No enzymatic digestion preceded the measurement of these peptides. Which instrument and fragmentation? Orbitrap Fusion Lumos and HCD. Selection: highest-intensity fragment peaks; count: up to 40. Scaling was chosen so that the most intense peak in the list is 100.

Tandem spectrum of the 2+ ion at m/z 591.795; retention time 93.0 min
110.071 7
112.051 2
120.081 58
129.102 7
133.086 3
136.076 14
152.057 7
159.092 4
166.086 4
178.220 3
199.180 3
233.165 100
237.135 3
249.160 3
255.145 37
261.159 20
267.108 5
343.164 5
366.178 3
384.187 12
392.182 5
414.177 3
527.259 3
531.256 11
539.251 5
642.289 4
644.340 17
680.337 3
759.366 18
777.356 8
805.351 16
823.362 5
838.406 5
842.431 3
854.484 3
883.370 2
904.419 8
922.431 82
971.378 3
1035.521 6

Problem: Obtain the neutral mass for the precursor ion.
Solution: 1181.575 Da, where the mass equals 2 times (m/z − 1.00728).

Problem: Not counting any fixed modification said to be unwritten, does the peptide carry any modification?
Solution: No modifications to list.

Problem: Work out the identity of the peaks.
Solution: imm. H (110.071); imm. F (120.081); imm. Y (136.076); a2 (233.165); y2-H2O (237.135); y2 (255.145); b2 (261.159); int EH (267.108); y3-H2O (366.178); y3 (384.187); int IYD (392.182); int FEH (414.177); int LFEH (527.259); y4 (531.256); b4 (539.251); y5 (644.340); y6 (759.366); y7-H2O (904.419); y7 (922.431); y8 (1035.521)

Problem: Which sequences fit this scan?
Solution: FIYDLFEHV
ID confidence: 99%